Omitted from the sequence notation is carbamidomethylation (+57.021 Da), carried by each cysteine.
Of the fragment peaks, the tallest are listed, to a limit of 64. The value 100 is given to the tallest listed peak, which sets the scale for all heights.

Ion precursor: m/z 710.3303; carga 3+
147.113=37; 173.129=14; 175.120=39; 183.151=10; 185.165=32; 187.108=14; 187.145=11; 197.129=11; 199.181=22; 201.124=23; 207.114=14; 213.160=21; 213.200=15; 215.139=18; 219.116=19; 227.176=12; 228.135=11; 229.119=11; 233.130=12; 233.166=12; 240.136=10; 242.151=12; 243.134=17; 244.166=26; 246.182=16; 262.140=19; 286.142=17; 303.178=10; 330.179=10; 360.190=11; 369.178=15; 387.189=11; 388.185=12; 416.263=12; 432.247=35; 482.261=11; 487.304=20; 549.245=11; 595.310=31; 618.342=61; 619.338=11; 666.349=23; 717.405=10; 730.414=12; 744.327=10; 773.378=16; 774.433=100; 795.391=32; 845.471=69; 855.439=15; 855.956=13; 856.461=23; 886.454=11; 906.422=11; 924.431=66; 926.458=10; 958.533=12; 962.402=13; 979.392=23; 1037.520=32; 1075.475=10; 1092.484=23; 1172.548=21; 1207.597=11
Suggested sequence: SGSGVNPYCGLIEEAYGLDK (confident, 99%)
Mods: only the fixed ones | Formula: C92H141N23O33S | Mass error: -4.3 ppm | Cleavages seen: 10 of 19 | Protein match: Importin subunit alpha-7 (KPNA6, O60684) | Protein positions: 459-478 | Measured neutral mass: 2127.969 Da | Residues whose order the peaks leave open: S1-V5, N6-G10, G17-L18
Fragment assignments:
147.113=37 y1+; 173.129=14 n/a; 175.120=39 n/a; 183.151=10 n/a; 185.165=32 n/a; 187.108=14 n/a; 187.145=11 n/a; 197.129=11 n/a; 199.181=22 n/a; 201.124=23 n/a; 207.114=14 n/a; 213.160=21 n/a; 213.200=15 n/a; 215.139=18 n/a; 219.116=19 n/a; 227.176=12 n/a; 228.135=11 n/a; 229.119=11 n/a; 233.130=12 n/a; 233.166=12 n/a; 240.136=10 n/a; 242.151=12 n/a; 243.134=17 n/a; 244.166=26 n/a; 246.182=16 n/a; 262.140=19 y2+; 286.142=17 internal GLD; 303.178=10 n/a; 330.179=10 n/a; 360.190=11 a5+; 369.178=15 n/a; 387.189=11 n/a; 388.185=12 b5+; 416.263=12 n/a; 432.247=35 y4+; 482.261=11 n/a; 487.304=20 n/a; 549.245=11 n/a; 595.310=31 y5+; 618.342=61 n/a; 619.338=11 n/a; 666.349=23 y6+; 717.405=10 n/a; 730.414=12 n/a; 744.327=10 b8-H2O+; 773.378=16 n/a; 774.433=100 n/a; 795.391=32 y7+; 845.471=69 n/a; 855.439=15 n/a; 855.956=13 n/a; 856.461=23 n/a; 886.454=11 n/a; 906.422=11 y8-H2O+; 924.431=66 y8+; 926.458=10 n/a; 958.533=12 n/a; 962.402=13 n/a; 979.392=23 b10+; 1037.520=32 y9+; 1075.475=10 n/a; 1092.484=23 b11+; 1172.548=21 n/a; 1207.597=11 n/a
Likely co-fragmented peptide: VIESTQDLGNDLAGVMALQR (3+, m/z 710.70): y1+ 175.120, b2+ 213.160, y2+ 303.178, y3+ 416.263, y4+ 487.304, y5+ 618.342, y6+ 717.405, y7+ 774.433, y8+ 845.471, b8+ 886.454, b11+ 1172.548

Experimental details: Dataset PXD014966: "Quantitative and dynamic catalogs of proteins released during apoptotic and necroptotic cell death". Sample species: Homo sapiens. The sample: time: 7 h; method: label-free. Digested with trypsin. Ions fragmented via HCD.